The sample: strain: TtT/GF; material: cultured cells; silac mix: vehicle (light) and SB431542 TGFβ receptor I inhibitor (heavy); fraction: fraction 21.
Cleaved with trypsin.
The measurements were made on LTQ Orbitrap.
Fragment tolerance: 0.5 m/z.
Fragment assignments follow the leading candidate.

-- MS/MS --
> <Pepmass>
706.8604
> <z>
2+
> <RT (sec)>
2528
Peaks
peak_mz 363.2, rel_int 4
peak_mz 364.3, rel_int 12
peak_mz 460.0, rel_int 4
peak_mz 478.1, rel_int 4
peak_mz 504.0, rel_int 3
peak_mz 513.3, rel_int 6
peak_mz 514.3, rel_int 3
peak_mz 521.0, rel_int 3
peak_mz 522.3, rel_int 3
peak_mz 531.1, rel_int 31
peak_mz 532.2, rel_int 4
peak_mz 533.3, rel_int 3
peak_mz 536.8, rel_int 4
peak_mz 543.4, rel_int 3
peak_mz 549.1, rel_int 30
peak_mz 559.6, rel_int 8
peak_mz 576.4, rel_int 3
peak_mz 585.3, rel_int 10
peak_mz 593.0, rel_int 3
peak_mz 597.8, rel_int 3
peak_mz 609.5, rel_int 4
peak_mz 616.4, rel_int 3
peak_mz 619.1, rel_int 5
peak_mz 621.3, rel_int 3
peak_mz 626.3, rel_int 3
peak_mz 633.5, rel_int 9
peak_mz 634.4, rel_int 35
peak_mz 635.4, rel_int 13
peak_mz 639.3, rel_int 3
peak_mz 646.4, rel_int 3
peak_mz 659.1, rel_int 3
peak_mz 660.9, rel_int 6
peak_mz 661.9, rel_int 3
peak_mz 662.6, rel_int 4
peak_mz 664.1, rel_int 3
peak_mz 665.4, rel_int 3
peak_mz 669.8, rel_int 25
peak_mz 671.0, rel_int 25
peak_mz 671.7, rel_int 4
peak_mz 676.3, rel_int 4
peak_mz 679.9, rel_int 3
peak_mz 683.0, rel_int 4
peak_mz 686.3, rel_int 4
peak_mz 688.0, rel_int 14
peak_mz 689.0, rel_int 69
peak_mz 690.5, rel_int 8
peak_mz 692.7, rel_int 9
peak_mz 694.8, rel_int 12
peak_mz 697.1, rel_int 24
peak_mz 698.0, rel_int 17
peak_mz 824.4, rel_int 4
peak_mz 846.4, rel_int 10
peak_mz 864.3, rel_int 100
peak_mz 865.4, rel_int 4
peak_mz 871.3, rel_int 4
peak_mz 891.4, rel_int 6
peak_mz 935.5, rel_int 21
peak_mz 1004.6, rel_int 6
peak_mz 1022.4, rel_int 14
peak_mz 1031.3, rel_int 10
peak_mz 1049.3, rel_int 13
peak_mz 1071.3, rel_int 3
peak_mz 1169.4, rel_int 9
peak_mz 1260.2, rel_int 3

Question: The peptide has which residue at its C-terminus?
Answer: K = lysine.

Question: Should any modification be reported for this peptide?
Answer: Yep: a heavy SILAC label on K15.

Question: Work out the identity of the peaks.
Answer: 364.3 y3; 864.3 y9; 935.5 y10; 1022.4 y11; 1169.4 y12; 585.3 y12^2; 634.4 y13^2; 478.1 b5; 549.1 b6; 646.4 b7; 891.4 b10; 1049.3 b12; 846.4 y9-H2O; 460.0 b5-H2O; 531.1 b6-H2O; 1031.3 b12-H2O; 363.2 a4; 521.0 a6; 532.2 b6-H2O M+1; 865.4 y9 M+1

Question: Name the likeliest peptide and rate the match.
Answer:
- GSVFSAPSASGTPNK[Label:13C(6)], probability 99%